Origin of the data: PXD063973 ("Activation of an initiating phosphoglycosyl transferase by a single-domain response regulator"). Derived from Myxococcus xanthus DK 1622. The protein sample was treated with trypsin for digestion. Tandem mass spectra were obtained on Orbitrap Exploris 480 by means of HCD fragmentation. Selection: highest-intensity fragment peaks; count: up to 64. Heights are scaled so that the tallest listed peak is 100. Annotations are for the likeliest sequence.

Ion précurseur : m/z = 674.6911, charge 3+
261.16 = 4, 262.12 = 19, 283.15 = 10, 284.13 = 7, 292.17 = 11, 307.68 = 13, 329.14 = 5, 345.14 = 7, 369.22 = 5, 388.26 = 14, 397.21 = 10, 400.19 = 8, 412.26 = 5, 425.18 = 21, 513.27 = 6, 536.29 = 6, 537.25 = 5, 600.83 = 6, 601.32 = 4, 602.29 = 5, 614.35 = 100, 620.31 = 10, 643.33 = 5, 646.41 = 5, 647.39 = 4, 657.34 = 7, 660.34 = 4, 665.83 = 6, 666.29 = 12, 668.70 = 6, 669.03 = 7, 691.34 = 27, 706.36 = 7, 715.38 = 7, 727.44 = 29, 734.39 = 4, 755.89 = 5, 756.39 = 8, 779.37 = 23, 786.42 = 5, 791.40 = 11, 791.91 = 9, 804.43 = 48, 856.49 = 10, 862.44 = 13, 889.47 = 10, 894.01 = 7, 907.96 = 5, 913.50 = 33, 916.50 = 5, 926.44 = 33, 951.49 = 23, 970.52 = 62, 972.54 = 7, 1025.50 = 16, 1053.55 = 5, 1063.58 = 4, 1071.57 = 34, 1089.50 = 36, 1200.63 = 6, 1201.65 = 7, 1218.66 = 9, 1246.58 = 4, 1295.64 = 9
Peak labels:
* 388.26 = y4
* 614.35 = y6
* 307.68 = y6²⁺
* 727.44 = y7
* 856.49 = y8
* 913.50 = y9
* 970.52 = y10
* 1071.57 = y11
* 536.29 = y11²⁺
* 1218.66 = y12
* 292.17 = b2
* 620.31 = b6
* 691.34 = b7
* 804.43 = b8
* 951.49 = b9
* 1295.64 = b13
* 1053.55 = y11-H2O
* 1200.63 = y12-H2O
* 600.83 = y12-H2O²⁺
* 601.32 = y12-NH3²⁺
* 602.29 = b6-H2O
* 786.42 = b8-H2O
* 261.16 = LF internal
* 284.13 = PEG internal
* 329.14 = AAAD internal
* 345.14 = TGGE internal
* 397.21 = GELP internal
* 1201.65 = y12-H2O iso1
Interpretation: YKAAADALFTGGELPEGLAK
Confidence: almost certain
Chemical formula: C92H144N22O29
Share of listed intensity explained: 59%
Backbone bonds with an ion: 11 of 19
Protein: Uncharacterized protein (MXAN_0742, Q1DEB5)
Observed mass: 2021.051 Da
Stretches of unproven order: Y1-K2, A3-D6, P15-E16, G17-K20